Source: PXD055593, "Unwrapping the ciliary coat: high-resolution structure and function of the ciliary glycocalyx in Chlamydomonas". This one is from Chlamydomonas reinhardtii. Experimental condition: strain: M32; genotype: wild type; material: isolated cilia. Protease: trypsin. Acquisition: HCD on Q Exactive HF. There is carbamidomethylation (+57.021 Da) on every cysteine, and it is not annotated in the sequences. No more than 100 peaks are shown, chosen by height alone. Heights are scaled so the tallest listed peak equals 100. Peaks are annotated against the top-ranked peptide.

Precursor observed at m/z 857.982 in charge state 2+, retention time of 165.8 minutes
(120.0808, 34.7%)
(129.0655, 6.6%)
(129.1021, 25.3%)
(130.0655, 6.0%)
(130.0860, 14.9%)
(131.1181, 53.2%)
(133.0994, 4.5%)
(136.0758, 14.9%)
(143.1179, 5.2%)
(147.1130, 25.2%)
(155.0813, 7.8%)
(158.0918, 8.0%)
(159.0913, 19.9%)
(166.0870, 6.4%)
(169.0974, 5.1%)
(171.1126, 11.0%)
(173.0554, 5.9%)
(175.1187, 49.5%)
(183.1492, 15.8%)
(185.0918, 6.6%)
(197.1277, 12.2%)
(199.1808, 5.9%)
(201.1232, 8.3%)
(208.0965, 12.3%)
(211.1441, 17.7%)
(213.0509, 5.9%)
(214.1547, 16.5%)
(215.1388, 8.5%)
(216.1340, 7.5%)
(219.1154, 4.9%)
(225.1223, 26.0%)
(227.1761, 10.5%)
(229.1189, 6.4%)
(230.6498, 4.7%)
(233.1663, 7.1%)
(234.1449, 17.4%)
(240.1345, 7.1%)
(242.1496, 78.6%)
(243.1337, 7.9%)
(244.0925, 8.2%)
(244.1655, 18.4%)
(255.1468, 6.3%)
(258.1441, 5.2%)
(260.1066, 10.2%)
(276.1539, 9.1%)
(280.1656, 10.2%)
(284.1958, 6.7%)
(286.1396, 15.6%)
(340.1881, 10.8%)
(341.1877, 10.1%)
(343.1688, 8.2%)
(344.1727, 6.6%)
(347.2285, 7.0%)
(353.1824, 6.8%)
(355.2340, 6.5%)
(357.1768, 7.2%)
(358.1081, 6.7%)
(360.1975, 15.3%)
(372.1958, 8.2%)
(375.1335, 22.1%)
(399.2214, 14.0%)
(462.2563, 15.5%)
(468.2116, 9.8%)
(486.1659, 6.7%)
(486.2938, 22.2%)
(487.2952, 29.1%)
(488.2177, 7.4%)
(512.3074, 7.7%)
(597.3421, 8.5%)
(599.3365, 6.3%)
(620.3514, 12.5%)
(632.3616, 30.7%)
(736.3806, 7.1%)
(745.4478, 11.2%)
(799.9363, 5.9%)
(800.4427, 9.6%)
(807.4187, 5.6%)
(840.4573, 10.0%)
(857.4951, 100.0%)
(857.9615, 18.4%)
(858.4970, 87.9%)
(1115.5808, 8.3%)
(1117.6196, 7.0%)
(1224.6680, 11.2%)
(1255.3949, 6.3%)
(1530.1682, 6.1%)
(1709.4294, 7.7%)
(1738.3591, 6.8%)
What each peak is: 129.1021 is y1-H2O | 130.0860 is y1-NH3 | 147.1130 is y1 | 214.1547 is a2 | 216.1340 is y2-H2O | 225.1223 is b2-NH3 | 234.1449 is y2 | 242.1496 is b2 | 284.1958 is int(LLG) | 286.1396 is int(GLD) | 347.2285 is y3 | 355.2340 is b3 | 357.1768 is int(LQD) | 375.1335 is int(QDM) | 399.2214 is int(LGLD) | 462.2563 is y4 | 488.2177 is int(LQDM) | 632.3616 is y6 | 745.4478 is y7 | 1117.6196 is y10
Putative peptide: LQLQDMQLLGLDLSK
Reliability: very high, 99%
PTMs: none
Chemical formula: C75H131N19O24S
Calculated mass: 1713.9335 Da
Cleavages seen: 9 of 14
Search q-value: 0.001
Observed mass: 1713.949 Da